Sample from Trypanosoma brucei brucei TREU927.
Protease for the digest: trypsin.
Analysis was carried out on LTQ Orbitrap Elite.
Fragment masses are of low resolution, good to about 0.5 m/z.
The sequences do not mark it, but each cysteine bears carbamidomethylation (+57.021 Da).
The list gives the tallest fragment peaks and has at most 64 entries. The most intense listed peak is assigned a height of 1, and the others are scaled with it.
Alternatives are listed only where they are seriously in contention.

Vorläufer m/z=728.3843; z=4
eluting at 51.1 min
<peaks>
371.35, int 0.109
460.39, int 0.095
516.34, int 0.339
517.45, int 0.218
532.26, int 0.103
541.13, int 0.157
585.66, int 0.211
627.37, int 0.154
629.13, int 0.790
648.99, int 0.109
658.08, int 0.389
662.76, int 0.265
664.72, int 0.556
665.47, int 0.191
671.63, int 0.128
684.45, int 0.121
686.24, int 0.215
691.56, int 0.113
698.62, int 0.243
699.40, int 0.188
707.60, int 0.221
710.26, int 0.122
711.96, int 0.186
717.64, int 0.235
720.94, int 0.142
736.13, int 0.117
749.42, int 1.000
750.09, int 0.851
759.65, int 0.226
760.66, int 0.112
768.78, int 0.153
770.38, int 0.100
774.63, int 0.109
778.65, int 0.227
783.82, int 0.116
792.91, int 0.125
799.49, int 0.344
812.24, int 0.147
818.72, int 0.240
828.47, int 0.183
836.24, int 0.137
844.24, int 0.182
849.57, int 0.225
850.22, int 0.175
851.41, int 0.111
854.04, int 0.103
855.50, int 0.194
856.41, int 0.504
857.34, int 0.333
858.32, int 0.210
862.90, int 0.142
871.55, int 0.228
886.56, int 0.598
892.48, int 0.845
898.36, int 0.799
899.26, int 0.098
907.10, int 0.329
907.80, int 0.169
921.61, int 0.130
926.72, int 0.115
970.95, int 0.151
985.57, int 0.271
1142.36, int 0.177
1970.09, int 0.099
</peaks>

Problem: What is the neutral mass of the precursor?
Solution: 2909.508 Da, calculated as (m/z − 1.00728) × 4.

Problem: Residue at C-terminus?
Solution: Lysine (K).

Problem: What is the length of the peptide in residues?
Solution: Residue count: 28.

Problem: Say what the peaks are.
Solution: 516.34 y5, 844.24 y8 +SKL, 585.66 y11^2+ +IDP, 664.72 y13^2+ +AS, 720.94 y14^2+ +I, 749.42 y15^2+ +G, 856.41 y17^2+ +DV, 907.10 y18^2+ +T, 662.76 y20^3+ +TA, 855.50 y25^3+, 898.36 y26^3+ +Q, 460.39 b4, 710.26 b6 +LH, 926.72 b8 +SE, 658.08 b12^2+, 707.60 b13^2+ +V, 736.13 b14^2+ +G, 871.55 b17^2+ +IAS, 1970.09 b19 +ID, 985.57 b19^2+, 711.96 y14-18^2+

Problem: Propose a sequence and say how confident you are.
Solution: AFQLLHSETATDVGIASIDPSKLPGQSK [99%]

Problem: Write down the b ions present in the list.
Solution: b4, b6, b8, b12, b13, b14, b17 and b19.

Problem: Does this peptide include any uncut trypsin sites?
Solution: Number missed: 1, directly after K22.

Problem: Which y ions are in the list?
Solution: y5, y8, y11, y13, y14, y15, y17, y18, y20, y25 and y26.